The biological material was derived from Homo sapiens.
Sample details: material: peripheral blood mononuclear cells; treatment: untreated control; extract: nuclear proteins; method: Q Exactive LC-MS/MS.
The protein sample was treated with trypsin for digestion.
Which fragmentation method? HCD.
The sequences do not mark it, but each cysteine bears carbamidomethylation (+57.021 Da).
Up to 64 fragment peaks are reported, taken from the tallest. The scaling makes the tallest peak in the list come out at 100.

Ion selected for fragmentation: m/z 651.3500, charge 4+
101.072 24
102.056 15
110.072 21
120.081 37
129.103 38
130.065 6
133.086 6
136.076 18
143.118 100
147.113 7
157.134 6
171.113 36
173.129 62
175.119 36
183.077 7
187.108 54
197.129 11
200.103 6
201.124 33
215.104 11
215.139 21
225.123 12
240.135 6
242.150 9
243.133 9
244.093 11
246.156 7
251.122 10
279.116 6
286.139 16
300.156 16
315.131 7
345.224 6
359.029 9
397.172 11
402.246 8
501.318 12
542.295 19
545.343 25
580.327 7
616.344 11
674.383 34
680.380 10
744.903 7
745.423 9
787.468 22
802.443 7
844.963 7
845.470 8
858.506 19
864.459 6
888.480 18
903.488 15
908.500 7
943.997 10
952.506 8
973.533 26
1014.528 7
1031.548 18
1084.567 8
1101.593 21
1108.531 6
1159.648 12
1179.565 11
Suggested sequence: GIELGDIQSSIESIKQTQEEIKR as its M+1 isotope [high, 90%]
Elemental formula: C110H189N31O41
Calculated mass: 2600.3657 Da
Explained intensity: 41%
Backbone bonds with an ion: 14 of 22
Species: Homo sapiens
Neutral mass: 2601.371 Da (M+1 peak)
Residues the ladder does not order: G1-I2, L4-I7, S10-I11, S13-I14, E20-K22
What each peak is: 143.118 a2, 171.113 b2, 175.119 y1, 674.383 y5, 545.343 y4, 101.072 imm Q, 1031.548 y8, 888.480 y15++, 300.156 b3, 286.139 int. LGD, 903.488 y7, 102.056 imm E, 1159.648 y9, 943.997 y16-NH3++, 680.380 y11++, 952.506 y16++, 845.470 y14++ 13C, 744.903 y12++, 580.327 y9++, 844.963 y14++, 1014.528 y8-NH3, 802.443 y6